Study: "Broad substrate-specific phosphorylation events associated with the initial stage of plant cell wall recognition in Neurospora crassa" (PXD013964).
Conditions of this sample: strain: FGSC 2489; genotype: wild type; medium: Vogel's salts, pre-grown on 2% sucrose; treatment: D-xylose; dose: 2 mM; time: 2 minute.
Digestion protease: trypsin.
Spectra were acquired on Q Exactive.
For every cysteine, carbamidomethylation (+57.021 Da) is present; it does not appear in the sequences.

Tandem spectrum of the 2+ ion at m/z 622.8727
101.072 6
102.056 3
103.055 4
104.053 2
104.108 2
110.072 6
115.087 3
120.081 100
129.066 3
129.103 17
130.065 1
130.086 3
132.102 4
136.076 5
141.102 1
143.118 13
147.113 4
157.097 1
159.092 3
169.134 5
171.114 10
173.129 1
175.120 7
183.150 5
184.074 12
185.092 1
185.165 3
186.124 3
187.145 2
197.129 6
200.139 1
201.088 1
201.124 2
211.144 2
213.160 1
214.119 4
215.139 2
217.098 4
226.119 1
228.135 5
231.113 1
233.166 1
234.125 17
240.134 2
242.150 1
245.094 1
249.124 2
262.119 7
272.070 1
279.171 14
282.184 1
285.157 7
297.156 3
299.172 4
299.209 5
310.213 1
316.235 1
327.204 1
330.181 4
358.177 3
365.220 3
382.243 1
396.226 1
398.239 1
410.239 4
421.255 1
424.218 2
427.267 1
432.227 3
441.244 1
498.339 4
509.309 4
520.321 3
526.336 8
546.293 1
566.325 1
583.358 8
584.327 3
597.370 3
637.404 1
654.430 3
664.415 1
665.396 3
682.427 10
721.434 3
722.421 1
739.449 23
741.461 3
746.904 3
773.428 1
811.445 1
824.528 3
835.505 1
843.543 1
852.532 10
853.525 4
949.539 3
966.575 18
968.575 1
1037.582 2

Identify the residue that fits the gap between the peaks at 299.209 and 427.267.
gap=128.058; residue=glutamine (Q); residue mass=128.059

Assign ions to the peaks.
132.102 y1 | 279.171 y2 | 186.124 b2 | 299.209 b3 | 427.267 b4 | 526.336 b5 | 583.358 b6 | 682.427 b7 | 739.449 b8 | 852.532 b9 | 966.575 b10 | 546.293 y5-NH3 | 282.184 b3-NH3 | 410.239 b4-NH3 | 509.309 b5-NH3 | 566.325 b6-NH3 | 664.415 b7-H2O | 665.396 b7-NH3 | 721.434 b8-H2O | 722.421 b8-NH3 | 835.505 b9-NH3 | 498.339 a5 | 654.430 a7 | 129.103 VG-CO internal | 143.118 GL-CO internal | 157.097 VG internal | 171.114 GL internal | 200.139 QV-CO internal | 214.119 GVG internal | 228.135 QV internal | 234.125 NF-CO internal | 242.150 LQ internal | 262.119 NF internal | 285.157 QVG internal | 299.172 GLQ internal | 327.204 GVGI internal | 398.239 GLQV internal | 432.227 GINF internal | 101.072 Imm-Q | 120.081 Imm-F

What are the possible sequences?
1) KGLQVGVGINFL	confident, 99%